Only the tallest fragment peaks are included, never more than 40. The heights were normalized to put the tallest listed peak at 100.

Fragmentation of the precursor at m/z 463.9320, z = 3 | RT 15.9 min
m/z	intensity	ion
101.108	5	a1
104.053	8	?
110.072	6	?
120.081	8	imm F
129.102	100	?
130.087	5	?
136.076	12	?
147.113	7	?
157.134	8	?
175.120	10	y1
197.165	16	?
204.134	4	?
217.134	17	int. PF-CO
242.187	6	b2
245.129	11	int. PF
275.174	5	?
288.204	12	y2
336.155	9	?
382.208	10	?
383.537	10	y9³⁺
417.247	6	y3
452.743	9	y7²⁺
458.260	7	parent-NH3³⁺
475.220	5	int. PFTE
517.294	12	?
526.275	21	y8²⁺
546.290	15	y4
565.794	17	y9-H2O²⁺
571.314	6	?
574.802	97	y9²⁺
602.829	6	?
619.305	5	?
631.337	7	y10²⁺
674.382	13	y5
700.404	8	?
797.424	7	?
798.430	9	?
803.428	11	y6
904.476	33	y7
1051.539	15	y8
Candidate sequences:
  KIPFTEKEELR, probability 0.99
Molecular formula: C63H104N16O19; Calculated mass: 1388.7664 Da; Error: +5.6 ppm; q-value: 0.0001; Source protein: Coenzyme F390 synthetase (MMP0314, Q6M0F7); Position in protein: 63-73; Observed mass: 1388.774 Da

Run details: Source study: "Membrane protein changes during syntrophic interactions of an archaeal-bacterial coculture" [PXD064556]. Species in the dataset: Nitratidesulfovibrio vulgaris str. Hildenborough and Methanococcus maripaludis S2. Recorded for this sample: treatment: monoculture; material: whole cells; medium: CCMA medium, anaerobic, 37 °C; time: stationary phase. Digest: trypsin. Instrument = Orbitrap Exploris 480; fragmentation = HCD.